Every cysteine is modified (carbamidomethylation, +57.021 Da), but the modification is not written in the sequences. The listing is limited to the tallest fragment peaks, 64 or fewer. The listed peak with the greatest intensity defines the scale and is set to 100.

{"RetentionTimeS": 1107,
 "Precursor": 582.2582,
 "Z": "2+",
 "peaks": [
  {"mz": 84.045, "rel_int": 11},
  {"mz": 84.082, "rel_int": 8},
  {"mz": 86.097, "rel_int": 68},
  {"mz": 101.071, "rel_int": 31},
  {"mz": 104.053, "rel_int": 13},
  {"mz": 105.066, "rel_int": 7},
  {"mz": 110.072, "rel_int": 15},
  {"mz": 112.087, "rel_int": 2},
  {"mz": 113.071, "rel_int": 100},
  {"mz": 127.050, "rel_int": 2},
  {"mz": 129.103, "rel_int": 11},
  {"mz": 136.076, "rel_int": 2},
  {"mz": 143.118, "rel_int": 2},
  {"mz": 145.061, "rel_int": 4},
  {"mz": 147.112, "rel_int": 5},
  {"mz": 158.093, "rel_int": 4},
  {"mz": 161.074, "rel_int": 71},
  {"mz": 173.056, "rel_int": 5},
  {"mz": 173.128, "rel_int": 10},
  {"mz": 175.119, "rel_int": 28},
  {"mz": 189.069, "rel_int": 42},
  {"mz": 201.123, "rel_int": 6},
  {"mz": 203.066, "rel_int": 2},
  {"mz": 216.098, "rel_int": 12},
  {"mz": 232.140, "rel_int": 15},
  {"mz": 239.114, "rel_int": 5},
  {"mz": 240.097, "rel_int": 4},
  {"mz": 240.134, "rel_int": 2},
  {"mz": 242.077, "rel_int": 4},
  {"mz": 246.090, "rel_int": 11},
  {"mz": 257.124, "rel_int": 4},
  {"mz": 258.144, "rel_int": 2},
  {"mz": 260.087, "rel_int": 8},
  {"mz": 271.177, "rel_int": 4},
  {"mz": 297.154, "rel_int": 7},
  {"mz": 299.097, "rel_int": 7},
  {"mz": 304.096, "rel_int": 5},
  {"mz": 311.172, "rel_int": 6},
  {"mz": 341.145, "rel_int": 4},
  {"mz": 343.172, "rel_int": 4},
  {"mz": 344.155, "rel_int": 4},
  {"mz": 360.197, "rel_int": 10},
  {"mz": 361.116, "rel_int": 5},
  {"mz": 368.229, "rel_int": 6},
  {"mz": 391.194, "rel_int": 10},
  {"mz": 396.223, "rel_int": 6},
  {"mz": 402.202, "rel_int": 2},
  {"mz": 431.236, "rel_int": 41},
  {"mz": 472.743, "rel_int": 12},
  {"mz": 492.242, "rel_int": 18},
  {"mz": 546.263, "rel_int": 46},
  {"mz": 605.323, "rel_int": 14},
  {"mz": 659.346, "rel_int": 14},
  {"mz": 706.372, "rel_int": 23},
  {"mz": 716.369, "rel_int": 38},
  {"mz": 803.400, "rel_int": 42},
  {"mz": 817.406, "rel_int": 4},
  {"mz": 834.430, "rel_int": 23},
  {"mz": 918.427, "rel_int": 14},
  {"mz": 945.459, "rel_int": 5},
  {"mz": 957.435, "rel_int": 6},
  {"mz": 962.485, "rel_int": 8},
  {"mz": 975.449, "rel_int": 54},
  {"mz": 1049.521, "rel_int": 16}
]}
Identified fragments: 175.119 = y1, 232.140 = y2, 360.197 = y3, 431.236 = y4, 546.263 = y5, 659.346 = y6, 716.369 = y7, 803.400 = y8, 402.202 = y8²⁺, 918.427 = y9, 975.449 = y10, 189.069 = b2, 246.090 = b3, 361.116 = b4, 158.093 = y1-NH3, 343.172 = y3-NH3, 957.435 = y10-H2O, 161.074 = a2, 127.050 = SG-H2O internal, 145.061 = SG internal, 173.056 = GD internal, 203.066 = DS internal, 240.134 = SGL-H2O internal, 242.077 = GDS-H2O internal, 257.124 = AQG internal, 258.144 = SGL internal, 260.087 = GDS internal, 304.096 = MGD internal, 84.045 = imm(Q-NH3), 86.097 = imm(L/I), 101.071 = imm(Q), 104.053 = imm(M), 112.087 = imm(R-NH3)
Best match: GMGDSGLDAQGR
Probability correct: 99%
Mods: none
Explained intensity: 63%
Bonds covered: 10 of 11
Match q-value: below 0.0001
Precursor neutral mass: 1162.502 Da
Residues whose order the peaks leave open: G1-M2

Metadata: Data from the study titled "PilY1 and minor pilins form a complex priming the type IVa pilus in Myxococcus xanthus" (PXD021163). Sample: Myxococcus xanthus DK 1622. Recorded for this sample: strain: DK1622 derivative. Enzymatic digestion was performed using trypsin. Instrument | Q Exactive.